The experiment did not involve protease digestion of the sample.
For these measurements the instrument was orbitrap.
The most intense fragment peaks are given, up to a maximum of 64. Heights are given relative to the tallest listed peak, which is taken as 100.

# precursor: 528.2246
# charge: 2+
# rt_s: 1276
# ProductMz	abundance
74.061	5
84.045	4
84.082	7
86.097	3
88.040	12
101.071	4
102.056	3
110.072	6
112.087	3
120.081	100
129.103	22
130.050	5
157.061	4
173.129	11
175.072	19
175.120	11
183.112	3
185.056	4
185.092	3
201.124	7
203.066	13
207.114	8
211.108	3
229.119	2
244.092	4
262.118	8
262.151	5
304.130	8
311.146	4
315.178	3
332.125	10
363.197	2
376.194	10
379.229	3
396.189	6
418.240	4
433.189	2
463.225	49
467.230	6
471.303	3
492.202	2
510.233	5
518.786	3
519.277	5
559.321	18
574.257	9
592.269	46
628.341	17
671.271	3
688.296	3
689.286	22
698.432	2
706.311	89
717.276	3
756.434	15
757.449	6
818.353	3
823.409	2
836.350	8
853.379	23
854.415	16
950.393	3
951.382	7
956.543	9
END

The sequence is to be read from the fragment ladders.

The precursor sits at m/z 528.2246 with charge 2+, so the neutral mass is 1054.435 Da.

The y ladder begins at 19.018 (water plus a proton) and is read from the C-terminus:
y1 175.120: +156.102 = R
y2 262.151: +87.031 = S
y3 376.194: +114.043 = N
y4 463.225: +87.031 = S
y5 592.269: +129.044 = E
y6 706.311: +114.042 = N
y7 853.379: +147.068 = F
Beyond the last y ion, up to the whole peptide (MH+): 202.06 = perhaps A + M, or C + V, or D + S (order unknown)

These singly charged ions give only part of the sequence: {202.06}FNESNSR.

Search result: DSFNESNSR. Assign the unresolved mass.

DS accounts for the 202.06 gap (calc. 202.059).
The peptide's calculated mass is 1054.432 Da.

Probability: 99%
Marked peaks: Imm-F at 120.081, y6 at 706.311, y4 at 463.225, y5 at 592.269, y7 at 853.379, y6-NH3 at 689.286, a2 at 175.072, b2 at 203.066, a1 at 88.040, y1 at 175.120, b3-H2O at 332.125, y3 at 376.194, y5-H2O at 574.257, int(FN) at 262.118, y7-NH3 at 836.350, y2 at 262.151, int(NE) at 244.092, b2-H2O at 185.056, Imm-E-H2O at 84.045, y6-H2O at 688.296, Imm-R-NH3 at 112.087, Imm-E at 102.056